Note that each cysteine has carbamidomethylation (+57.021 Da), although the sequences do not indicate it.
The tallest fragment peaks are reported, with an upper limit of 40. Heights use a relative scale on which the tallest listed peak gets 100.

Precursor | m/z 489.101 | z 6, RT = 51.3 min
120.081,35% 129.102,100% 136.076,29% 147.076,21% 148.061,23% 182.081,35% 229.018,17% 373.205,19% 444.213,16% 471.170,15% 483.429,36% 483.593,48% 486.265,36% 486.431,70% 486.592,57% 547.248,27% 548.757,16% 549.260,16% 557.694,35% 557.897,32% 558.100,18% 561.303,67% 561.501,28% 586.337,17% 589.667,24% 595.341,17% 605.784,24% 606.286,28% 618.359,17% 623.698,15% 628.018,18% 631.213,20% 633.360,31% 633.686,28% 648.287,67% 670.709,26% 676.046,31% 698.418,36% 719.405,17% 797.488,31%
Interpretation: KNVVGARRSSWRVISSIEQKTERNE (0.60) or other (0.40)
Peak identities:
148.061 → y1
444.213 → y7-NH3++
486.265 → precursor-NH3^6
486.431 → precursor-NH3^6 13C
547.248 → y4
595.341 → b16+++
676.046 → b18+++

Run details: Organism of origin: Homo sapiens. Sample conditions: material: frontal cortex; clinical group: Alzheimer's disease. enzyme=Lys-N. Fragment spectra were generated by HCD and measured on Orbitrap Eclipse.